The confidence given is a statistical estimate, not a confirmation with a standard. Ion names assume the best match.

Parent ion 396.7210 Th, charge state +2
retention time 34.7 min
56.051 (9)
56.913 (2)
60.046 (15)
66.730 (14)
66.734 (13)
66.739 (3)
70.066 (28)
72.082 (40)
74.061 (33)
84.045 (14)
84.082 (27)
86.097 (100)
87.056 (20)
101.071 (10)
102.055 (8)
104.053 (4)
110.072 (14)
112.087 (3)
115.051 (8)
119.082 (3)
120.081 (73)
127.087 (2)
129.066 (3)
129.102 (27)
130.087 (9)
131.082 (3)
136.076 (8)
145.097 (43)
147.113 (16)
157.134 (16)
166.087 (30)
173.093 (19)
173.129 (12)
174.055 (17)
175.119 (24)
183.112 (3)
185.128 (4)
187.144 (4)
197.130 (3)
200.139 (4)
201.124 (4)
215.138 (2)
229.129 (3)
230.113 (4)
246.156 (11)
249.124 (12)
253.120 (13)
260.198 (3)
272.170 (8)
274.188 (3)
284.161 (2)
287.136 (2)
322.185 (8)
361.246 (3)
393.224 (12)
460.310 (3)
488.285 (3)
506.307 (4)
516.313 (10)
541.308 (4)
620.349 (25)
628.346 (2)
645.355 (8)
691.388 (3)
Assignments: 86.097 is imm(L/I); 120.081 is imm(F); 145.097 is a2+; 74.061 is a1+; 620.349 is y5+; 175.119 is y1+; 87.056 is imm(N); 173.093 is b2+; 393.224 is y3+; 246.156 is y2+; 506.307 is y4+; 112.087 is imm(R-NH3); 691.388 is y6+; 229.129 is y2-NH3+; 287.136 is b3+
Best match: TANLFAR (confidence 0.99)
Molecular formula: C35H57N11O10
Intensity explained: 44%
Protein's organism: Paracoccus denitrificans
Residues the ladder does not order: none

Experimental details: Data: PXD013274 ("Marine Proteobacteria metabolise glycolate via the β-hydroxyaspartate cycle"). Biological source: Paracoccus denitrificans PD1222. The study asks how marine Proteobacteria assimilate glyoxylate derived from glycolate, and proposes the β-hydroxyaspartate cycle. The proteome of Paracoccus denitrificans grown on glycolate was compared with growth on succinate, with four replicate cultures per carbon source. Protease used: trypsin. Instrument = Q Exactive.